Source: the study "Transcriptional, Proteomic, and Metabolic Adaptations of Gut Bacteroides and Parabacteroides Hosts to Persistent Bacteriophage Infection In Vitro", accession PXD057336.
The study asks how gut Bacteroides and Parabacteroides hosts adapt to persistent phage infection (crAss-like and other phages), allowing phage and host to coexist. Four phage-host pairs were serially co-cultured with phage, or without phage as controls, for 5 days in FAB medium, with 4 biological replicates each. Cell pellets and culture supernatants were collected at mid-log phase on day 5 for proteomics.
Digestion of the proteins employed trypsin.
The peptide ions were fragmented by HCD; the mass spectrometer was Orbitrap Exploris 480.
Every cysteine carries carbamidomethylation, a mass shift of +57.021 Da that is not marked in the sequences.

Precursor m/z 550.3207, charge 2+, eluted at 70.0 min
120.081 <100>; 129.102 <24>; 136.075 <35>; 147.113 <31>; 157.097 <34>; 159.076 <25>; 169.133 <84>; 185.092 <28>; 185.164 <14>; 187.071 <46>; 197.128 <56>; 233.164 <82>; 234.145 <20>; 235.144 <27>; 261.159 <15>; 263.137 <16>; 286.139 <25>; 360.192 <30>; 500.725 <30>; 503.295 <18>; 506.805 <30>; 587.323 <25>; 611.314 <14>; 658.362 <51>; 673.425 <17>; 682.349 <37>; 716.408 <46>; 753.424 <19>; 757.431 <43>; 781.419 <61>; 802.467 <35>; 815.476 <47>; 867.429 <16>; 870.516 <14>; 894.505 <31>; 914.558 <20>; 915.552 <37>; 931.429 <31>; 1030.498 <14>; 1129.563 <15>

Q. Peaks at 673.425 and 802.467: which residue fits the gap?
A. Spacing 129.042 -> glutamate (E), residue mass 129.043.

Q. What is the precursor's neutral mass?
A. Subtract 1.00728 from the m/z and multiply the result by 2: 1098.627 Da.

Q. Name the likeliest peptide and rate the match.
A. SPLENVLLSK
P(correct): 0.99

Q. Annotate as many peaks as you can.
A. 147.113 (y1+) | 234.145 (y2+) | 673.425 (y6+) | 802.467 (y7+) | 915.552 (y8+) | 506.805 (y9++) | 185.092 (b2+) | 129.102 (y1-H2O+) | 157.097 (a2+)
Probable co-eluting peptide: RPELDAVIVANNIAR [z=3] - 587.323 (y5+) | 611.314 (b5+) | 658.362 (y6+) | 682.349 (b6+) | 757.431 (y7+) | 781.419 (b7+) | 870.516 (y8+) | 894.505 (b8+)